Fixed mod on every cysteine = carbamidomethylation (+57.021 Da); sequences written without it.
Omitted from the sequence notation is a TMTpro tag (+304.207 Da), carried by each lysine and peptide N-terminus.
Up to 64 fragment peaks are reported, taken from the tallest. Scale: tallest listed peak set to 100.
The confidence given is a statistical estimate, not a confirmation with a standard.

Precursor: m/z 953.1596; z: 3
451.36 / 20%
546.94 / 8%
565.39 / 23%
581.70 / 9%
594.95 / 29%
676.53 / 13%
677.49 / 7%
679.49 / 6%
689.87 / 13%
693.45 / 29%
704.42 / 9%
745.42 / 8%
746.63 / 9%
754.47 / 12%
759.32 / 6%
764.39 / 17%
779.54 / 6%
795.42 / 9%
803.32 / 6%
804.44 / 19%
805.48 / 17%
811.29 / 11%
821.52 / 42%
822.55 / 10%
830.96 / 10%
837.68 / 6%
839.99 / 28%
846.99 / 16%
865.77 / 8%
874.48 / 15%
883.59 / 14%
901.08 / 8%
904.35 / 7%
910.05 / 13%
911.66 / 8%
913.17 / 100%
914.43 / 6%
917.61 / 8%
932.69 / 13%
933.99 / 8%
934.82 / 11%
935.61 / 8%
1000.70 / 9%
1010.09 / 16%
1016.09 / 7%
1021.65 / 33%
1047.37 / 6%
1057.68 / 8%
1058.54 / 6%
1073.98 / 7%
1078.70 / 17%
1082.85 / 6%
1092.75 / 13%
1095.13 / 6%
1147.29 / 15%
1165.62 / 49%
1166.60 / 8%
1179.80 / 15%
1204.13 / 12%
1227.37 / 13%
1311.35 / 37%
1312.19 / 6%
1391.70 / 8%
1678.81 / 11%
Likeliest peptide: TANLTGTDSPETDASASLQQNK
Match confidence: very high, 99%
Elemental formula: C106[13C]14H199N29[15N]4O46 | Calculated monoisotopic mass: 2856.4598 Da | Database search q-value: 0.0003 | Protein match: Partitioning defective 3 homolog B (PARD3B, Q8TEW8) | Residues: 330-351 | Species: Homo sapiens | Neutral mass: 2856.457 Da
Ion assignments:
- 1165.62: b9
- 821.52: y4
- 1021.65: y6
- 693.45: y3
- 839.99: b14++
- 565.39: y2
- 451.36: y1
- 804.44: b13++ or y4-NH3
- 1078.70: b8
- 846.99: y13++
- 1010.09: b18-H2O++
- 1179.80: y8
- 1147.29: b20++
- 874.48: b15-H2O++
- 883.59: b15++
- 910.05: b16-H2O++
- 1092.75: y7
- 676.53: y3-NH3 or a4
- 1204.13: b21++
- 1678.81: b14
- 822.55: y4 iso1
- 830.96: b14-H2O++
- 795.42: b13-H2O++
- 704.42: b4
- 917.61: y5-NH3
- 546.94: y7++
- 1391.70: b11
- 1166.60: b9 iso1
- 1073.98: b19-H2O++

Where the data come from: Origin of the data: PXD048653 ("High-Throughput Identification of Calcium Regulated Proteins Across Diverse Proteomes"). The sample was obtained from Homo sapiens. Conditions of this sample: strain: HEK293T; material: cell lysate, soluble fraction after heating; treatment: thermal gradient 42-62 °C (PISA); fraction: 2. The peptides result from digestion with trypsin. Measured on Orbitrap Eclipse (CID). Expect fragment mass errors of up to 0.5 m/z.